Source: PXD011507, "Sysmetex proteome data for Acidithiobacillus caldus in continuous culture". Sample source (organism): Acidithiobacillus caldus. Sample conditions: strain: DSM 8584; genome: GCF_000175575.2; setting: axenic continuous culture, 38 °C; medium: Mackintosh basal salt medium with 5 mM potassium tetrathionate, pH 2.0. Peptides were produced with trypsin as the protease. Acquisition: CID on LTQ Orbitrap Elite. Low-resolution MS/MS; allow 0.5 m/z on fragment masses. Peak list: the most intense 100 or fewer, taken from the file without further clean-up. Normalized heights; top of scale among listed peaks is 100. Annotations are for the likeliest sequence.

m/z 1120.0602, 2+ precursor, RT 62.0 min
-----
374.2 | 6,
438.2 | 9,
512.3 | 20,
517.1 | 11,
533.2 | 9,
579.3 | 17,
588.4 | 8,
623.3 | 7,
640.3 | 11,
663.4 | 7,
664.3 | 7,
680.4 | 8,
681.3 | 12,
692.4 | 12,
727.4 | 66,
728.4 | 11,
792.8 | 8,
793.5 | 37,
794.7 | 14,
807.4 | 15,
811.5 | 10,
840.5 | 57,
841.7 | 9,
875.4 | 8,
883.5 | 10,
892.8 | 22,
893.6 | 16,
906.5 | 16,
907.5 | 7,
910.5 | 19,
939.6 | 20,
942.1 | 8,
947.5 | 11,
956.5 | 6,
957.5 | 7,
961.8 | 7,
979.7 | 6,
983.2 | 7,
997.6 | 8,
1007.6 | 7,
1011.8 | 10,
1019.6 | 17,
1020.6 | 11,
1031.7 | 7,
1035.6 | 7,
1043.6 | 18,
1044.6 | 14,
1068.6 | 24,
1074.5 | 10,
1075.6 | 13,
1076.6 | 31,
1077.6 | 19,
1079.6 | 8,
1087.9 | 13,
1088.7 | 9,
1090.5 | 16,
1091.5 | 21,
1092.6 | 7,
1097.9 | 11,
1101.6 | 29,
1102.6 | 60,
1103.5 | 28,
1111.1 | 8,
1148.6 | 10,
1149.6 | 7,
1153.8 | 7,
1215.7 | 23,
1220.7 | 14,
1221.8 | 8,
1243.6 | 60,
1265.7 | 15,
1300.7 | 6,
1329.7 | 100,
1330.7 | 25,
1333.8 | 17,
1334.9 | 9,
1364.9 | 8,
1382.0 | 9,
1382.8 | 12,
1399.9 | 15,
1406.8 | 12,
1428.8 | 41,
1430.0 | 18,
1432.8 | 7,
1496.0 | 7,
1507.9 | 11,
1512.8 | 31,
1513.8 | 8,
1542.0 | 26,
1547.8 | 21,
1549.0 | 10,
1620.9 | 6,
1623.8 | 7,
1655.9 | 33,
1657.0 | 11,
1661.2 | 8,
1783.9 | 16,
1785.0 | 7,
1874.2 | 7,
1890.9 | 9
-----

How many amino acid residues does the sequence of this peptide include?
Peptide length = 19 residues.

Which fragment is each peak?
512.3,y4
640.3,y5
727.4,y6
840.5,y7
939.6,y8
1068.6,y9
1215.7,y10
1329.7,y11
1428.8,y12
1655.9,y14
1783.9,y15
942.1,y16++
811.5,b7
910.5,b8
1300.7,b11
1512.8,b13
1890.9,b16
623.3,y5-NH3
438.2,b4-H2O
680.4,b6-H2O
681.3,b6-NH3
793.5,b7-H2O
1007.6,b9-NH3
1382.8,b12-NH3
1111.1,p-H2O++
728.4,y6 M+1
794.7,b7-H2O M+1
1330.7,y11 M+1
1430.0,y12 M+1
1513.8,b13 M+1
1657.0,y14 M+1
1785.0,y15 M+1

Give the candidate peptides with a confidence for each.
{"EQVVQNLVNM[+15.9949]EVLSQYAMK": "confident, 99%"}

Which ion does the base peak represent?
m/z 1329.7, ion y11, the last 11 residues (NMEVLSQYAMK), charge 1+.

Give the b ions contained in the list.
b7, b8, b11, b13 and b16.

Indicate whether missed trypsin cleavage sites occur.
No, none.